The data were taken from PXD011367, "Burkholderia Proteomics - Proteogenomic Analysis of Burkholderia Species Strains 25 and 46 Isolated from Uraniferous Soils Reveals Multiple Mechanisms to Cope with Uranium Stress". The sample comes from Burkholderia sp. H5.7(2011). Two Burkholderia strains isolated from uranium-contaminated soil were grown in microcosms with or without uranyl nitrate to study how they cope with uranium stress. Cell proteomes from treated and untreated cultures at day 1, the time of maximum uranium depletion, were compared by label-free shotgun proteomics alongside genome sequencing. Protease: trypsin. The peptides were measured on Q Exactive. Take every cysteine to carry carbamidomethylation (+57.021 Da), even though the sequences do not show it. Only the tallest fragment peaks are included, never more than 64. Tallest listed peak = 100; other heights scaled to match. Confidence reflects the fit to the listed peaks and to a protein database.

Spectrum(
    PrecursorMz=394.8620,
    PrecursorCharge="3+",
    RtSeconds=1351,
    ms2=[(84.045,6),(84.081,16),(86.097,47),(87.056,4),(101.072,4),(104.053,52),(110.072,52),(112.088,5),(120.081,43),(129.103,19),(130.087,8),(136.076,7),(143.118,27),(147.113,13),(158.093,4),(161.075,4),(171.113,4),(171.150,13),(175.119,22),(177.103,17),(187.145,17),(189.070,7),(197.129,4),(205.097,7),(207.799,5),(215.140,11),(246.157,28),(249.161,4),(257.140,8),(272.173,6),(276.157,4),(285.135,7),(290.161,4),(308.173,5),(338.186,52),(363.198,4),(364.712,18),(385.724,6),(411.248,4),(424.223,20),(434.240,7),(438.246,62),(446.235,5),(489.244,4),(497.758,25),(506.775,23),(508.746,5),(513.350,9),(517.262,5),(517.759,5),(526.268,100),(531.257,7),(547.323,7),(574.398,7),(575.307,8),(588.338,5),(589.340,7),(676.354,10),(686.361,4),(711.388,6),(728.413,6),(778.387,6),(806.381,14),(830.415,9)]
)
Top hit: MGFGSTRAEAR [0.99]
Mods: none | Molecular formula: C48H79N17O16S | Share of listed intensity explained: 37% | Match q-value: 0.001 | Measured neutral mass: 1181.564 Da | Residues whose order the peaks leave open: G4-R7, A8-E9
What each peak is: 175.119: y1+, 246.157: y2+, 446.235: y4+, 424.223: y8++, 497.758: y9++, 526.268: y10++, 189.070: b2+, 158.093: y1-NH3+, 686.361: y6-NH3+, 830.415: y8-NH3+, 489.244: y9-NH3++, 517.262: y10-H2O++, 517.759: y10-NH3++, 161.075: a2+, 84.045: E-H2O immonium, 104.053: M immonium, 112.088: R-NH3 immonium, 120.081: F immonium